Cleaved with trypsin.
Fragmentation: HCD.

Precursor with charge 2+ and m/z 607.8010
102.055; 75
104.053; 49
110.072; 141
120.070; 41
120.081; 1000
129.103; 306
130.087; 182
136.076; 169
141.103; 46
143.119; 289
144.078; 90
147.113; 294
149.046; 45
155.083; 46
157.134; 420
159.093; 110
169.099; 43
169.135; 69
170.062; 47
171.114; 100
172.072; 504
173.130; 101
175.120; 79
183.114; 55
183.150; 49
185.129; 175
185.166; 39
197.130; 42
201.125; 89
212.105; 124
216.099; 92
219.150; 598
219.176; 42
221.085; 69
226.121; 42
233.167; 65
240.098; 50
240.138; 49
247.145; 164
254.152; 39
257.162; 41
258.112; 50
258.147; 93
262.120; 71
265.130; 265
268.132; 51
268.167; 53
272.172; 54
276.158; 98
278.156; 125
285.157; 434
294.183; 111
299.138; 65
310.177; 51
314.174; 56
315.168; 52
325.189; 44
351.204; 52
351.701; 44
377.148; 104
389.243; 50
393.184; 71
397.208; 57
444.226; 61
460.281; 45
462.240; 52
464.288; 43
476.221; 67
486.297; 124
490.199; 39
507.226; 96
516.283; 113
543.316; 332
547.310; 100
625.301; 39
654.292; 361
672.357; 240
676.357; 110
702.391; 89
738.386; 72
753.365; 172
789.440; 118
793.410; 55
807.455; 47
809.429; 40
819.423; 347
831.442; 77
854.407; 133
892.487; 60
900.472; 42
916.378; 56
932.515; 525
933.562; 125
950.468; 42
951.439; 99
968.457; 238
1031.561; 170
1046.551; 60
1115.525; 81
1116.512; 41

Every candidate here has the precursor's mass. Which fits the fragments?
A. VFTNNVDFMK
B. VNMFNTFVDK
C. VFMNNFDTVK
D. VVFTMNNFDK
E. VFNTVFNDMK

Answer: E
Totals of matched b and y ions: 7 for A, 2 for B, 4 for C, 2 for D and 11 for E.

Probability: 99%
Matched peaks: 147.11 y1, 278.16 y2, 393.18 y3, 507.23 y4, 654.29 y5, 753.37 y6, 854.41 y7, 968.46 y8, 1115.53 y9, 247.15 b2, 462.24 b4, 129.10 y1-H2O, 130.09 y1-NH3, 490.20 y4-NH3, 951.44 y8-NH3, 476.22 y8-NH3^2, 444.23 b4-H2O, 219.15 a2, 315.17 NTV internal, 377.15 FND internal, 104.05 imm. M, 120.08 imm. F